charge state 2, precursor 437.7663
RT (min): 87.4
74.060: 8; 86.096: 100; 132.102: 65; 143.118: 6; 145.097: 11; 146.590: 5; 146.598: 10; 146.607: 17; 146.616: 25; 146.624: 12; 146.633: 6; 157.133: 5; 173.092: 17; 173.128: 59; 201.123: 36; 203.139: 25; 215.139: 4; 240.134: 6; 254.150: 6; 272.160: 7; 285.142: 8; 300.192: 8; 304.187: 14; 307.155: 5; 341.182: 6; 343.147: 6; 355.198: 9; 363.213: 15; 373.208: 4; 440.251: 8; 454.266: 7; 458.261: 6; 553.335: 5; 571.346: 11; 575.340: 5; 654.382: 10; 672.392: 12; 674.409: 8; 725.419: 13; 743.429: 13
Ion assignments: {"immonium T": 74.060, "immonium L/I": 86.096, "y1": 132.102, "internal TA-28": 145.097, "internal TA": 173.092, "a2": 173.128, "b2": 201.123, "y2": 203.139, "internal IT": 215.139, "internal TGI-18": 254.150, "internal TGI": 272.160, "b3": 300.192, "y3": 304.187, "internal TGIT": 373.208, "b5-18": 440.251, "b5": 458.261, "b6-18": 553.335, "b6": 571.346, "y6": 575.340, "b7-18": 654.382, "b7": 672.392, "y7": 674.409, "b8-18": 725.419, "b8": 743.429}
Possible identities:
#1 SLVTGITAL | confident
Chemical formula: C39H71N9O13
Theoretical neutral mass: 873.5171 Da
Mass error: +1.0 ppm
Matched intensity: 75%
Protein match: Anaphase-promoting complex subunit 5 (ANAPC5, Q9UJX4)
Protein positions: 530-538
Residues the ladder does not order: S1-L2, T4-G5

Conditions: The sample material stems from Homo sapiens. Experimental condition: run type: fraction series; strain: SK-N-MC expressing HLA-A*02:01; material: cells; health: Ewing sarcoma; treatment: interferon gamma; dose: 100 IU/mL; time: 24 h; extract: HLA class I peptides (bb7.2 immunoprecipitation); fraction: 5. No digest: the peptides were measured without adding a protease. The instrument in this experiment was Orbitrap Fusion; ions were fragmented by HCD.